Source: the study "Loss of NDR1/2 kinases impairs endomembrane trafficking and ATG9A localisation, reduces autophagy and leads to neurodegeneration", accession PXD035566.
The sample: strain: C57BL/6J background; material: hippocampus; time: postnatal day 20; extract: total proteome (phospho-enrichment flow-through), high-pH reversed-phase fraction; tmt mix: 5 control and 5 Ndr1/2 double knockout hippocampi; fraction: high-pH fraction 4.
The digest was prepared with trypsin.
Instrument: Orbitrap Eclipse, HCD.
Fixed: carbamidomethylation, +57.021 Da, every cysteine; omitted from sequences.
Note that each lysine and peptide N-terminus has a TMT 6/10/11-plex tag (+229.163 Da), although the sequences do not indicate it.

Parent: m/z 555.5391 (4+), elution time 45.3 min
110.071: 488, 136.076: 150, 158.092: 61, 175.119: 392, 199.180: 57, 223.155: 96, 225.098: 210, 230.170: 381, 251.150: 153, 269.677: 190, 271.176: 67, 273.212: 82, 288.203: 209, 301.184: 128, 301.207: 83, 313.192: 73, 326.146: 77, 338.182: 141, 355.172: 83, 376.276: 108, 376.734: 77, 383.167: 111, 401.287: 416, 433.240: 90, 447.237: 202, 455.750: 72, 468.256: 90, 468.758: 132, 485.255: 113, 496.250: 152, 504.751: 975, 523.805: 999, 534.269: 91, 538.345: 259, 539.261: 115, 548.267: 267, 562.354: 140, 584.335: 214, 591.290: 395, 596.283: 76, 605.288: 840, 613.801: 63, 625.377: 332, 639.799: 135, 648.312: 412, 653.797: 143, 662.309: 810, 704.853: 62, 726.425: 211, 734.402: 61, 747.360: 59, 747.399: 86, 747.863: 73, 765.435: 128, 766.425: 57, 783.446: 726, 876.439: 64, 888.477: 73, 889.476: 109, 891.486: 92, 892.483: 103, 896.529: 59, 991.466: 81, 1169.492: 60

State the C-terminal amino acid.
It is arginine (R).

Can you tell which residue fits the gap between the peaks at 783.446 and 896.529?
It works out to 113.083, which fits leucine or isoleucine (L/I) (residue mass 113.084).

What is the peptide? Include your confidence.
AGSRYEDSNNLGTSHLLR
Confidence in the match: 99%

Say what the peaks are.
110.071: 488 immonium H, 136.076: 150 immonium Y, 158.092: 61 y1-NH3, 175.119: 392 y1, 199.180: 57 n/a, 223.155: 96 internal-HL-CO, 225.098: 210 internal-SH, 230.170: 381 whole tag, 251.150: 153 internal-HL, 269.677: 190 y4(2+), 271.176: 67 y2-NH3, 273.212: 82 a1, 288.203: 209 y2, 301.184: 128 b4(2+), 301.207: 83 b1, 313.192: 73 y5(2+), 326.146: 77 internal-TSH, 338.182: 141 internal-SHL, 355.172: 83 n/a, 376.276: 108 n/a, 376.734: 77 n/a, 383.167: 111 internal-GTSH, 401.287: 416 y3, 433.240: 90 n/a, 447.237: 202 b6(2+), 455.750: 72 n/a, 468.256: 90 n/a, 468.758: 132 n/a, 485.255: 113 n/a, 496.250: 152 n/a, 504.751: 975 b7(2+), 523.805: 999 n/a, 534.269: 91 n/a, 538.345: 259 y4, 539.261: 115 b8-H2O(2+), 548.267: 267 b8(2+), 562.354: 140 n/a, 584.335: 214 b4-NH3, 591.290: 395 n/a, 596.283: 76 b9-H2O(2+), 605.288: 840 b9(2+), 613.801: 63 n/a, 625.377: 332 y5, 639.799: 135 n/a, 648.312: 412 n/a, 653.797: 143 b10-NH3(2+), 662.309: 810 b10(2+), 704.853: 62 n/a, 726.425: 211 y6, 734.402: 61 n/a, 747.360: 59 b12(2+), 747.399: 86 b5-NH3, 747.863: 73 b12(2+)+i, 765.435: 128 y7-H2O, 766.425: 57 y7-NH3, 783.446: 726 y7, 876.439: 64 b6-NH3, 888.477: 73 n/a, 889.476: 109 n/a, 891.486: 92 n/a, 892.483: 103 n/a, 896.529: 59 y8, 991.466: 81 b7-NH3, 1169.492: 60 n/a

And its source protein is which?
Cytochrome b-c1 complex subunit 2, mitochondrial (Uqcrc2, Q9DB77), residues 67 to 84.

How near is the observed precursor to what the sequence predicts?
The calculated m/z equals 555.5396; accordingly, the error equals -0.9 ppm.

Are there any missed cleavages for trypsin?
1: after R4.

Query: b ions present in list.
b1, b4, b6, b7, b8, b9, b10 and b12.